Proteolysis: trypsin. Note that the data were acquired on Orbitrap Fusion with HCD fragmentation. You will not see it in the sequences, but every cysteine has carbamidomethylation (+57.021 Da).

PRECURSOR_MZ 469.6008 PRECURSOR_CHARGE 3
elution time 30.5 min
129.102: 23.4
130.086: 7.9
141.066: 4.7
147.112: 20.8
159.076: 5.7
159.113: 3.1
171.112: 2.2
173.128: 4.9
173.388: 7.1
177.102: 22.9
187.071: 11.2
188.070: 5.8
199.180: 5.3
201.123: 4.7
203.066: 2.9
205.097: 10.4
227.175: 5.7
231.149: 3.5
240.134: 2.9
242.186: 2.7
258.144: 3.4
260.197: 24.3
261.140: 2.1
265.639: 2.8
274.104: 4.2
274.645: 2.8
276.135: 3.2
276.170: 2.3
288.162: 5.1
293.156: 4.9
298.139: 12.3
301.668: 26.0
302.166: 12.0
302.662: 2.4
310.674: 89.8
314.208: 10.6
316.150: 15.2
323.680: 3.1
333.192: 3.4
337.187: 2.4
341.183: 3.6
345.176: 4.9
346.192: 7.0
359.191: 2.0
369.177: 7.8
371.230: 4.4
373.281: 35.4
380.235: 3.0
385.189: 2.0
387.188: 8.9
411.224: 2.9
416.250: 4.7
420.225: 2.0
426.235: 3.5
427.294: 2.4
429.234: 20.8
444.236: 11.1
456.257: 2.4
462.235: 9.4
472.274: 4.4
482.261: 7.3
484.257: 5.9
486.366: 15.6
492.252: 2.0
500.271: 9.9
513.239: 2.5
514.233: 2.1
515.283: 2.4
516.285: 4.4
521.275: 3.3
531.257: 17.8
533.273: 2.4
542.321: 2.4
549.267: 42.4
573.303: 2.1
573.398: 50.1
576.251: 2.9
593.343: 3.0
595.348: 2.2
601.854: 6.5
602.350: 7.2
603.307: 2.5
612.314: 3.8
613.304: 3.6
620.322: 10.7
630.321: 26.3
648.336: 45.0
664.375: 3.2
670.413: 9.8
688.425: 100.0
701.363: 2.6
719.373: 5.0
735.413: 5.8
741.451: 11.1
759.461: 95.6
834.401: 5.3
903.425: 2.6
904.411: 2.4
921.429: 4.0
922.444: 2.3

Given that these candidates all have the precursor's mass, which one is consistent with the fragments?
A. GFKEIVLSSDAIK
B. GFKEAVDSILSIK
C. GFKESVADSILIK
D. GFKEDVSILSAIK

C, peptide GFKESVADSILIK.

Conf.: near certain
Peaks accounted for: y1 147.112; y2 260.197; y3 373.281; y4 486.366; y5 573.398; y6 688.425; y7 759.461; y7(2+) 380.235; y11(2+) 601.854; b2 205.097; b3 333.192; b4 462.235; b5 549.267; b6 648.336; b7 719.373; b8 834.401; b9 921.429; y1-H2O 129.102; y1-NH3 130.086; y2-H2O 242.186; y6-H2O 670.413; y7-H2O 741.451; y7-H2O(2+) 371.230; y11-NH3(2+) 593.343; b5-H2O 531.257; b6-H2O 630.321; b7-H2O 701.363; b9-H2O 903.425; b9-NH3 904.411; a2 177.102; a5 521.275; internal-AD-CO 159.076; internal-VA 171.112; internal-SI-CO 173.128; internal-AD 187.071; internal-IL-CO 199.180; internal-SI 201.123; internal-DS 203.066; internal-IL 227.175; internal-KE-H2O 240.134; internal-KE 258.144; internal-ADS 274.104; internal-FK 276.170; internal-ESV-H2O 298.139; internal-SIL 314.208; internal-ESV 316.150; internal-KES 345.176; internal-ESVA 387.188; internal-SILI 427.294; internal-DSIL 429.234